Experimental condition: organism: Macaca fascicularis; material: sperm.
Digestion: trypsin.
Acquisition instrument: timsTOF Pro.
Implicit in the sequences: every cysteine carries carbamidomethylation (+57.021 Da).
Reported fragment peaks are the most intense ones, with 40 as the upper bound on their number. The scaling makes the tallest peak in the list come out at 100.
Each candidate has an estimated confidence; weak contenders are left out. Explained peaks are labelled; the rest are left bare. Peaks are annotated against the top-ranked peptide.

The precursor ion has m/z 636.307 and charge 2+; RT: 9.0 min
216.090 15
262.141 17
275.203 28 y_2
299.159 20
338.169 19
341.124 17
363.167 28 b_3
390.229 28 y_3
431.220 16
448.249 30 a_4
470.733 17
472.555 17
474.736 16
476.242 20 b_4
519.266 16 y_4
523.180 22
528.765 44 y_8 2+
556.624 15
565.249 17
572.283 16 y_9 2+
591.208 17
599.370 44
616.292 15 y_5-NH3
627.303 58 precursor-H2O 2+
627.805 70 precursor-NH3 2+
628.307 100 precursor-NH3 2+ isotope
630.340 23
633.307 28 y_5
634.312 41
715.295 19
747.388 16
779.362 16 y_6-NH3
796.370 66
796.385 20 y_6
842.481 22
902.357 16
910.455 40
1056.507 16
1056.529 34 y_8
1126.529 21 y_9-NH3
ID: QSFLYNEDKK
Probability: 0.99
Modifications: none
Formula: C57H86N14O19
Explained intensity: 52%
Backbone bonds with an ion: 8 of 9
Observed mass: 1270.599 Da
Residues whose order the peaks leave open: none